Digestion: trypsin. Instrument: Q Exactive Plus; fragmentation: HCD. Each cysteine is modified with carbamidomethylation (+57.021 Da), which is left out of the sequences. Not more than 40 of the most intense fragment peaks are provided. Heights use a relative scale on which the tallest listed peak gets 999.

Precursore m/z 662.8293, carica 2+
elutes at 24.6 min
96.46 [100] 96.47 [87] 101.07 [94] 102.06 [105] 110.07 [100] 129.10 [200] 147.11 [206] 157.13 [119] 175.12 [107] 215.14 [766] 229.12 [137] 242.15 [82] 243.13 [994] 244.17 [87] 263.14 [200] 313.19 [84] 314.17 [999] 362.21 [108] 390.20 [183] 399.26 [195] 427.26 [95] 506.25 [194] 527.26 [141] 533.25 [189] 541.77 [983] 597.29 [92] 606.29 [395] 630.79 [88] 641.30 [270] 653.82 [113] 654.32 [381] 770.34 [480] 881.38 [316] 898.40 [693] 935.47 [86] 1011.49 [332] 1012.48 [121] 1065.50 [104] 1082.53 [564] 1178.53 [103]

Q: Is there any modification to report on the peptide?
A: None.

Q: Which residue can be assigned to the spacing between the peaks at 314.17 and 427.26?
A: Gap of 113.09 observed, consistent with residue mass 113.08 for leucine or isoleucine (L/I).

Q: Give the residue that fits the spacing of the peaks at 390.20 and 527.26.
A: Observed 137.06, residue mass 137.06, matched to histidine (H).

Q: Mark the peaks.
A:
147.11 → y1 +K
390.20 → y3 +NE
527.26 → y4 +H
641.30 → y5 +N
770.34 → y6 +E
898.40 → y7 +Q
1011.49 → y8 +L
506.25 → y8²⁺
1082.53 → y9 +A
541.77 → y9²⁺
606.29 → y10²⁺ +E
243.13 → b2 +LE
314.17 → b3 +A
427.26 → b4 +L
935.47 → b8
1178.53 → b10 +NE
129.10 → y1-H2O
881.38 → y7-NH3
1065.50 → y9-NH3
533.25 → y9-NH3²⁺
597.29 → y10-H2O²⁺
215.14 → a2
399.26 → a4
653.82 → precursor-H2O²⁺
654.32 → precursor-NH3²⁺
242.15 → int(LQ)
313.19 → int(ALQ)
101.07 → Imm-Q
102.06 → Imm-E
110.07 → Imm-H

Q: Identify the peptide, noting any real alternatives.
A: LEALQENHNEK
P(correct): 99%

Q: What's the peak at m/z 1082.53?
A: Identity of m/z 1082.53: y9 - the last 9 residues (ALQENHNEK), charge 1+.

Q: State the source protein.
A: Importin subunit alpha (WBGene00274263, A0A2A6BMB6, Pristionchus pacificus), residues 531 to 541.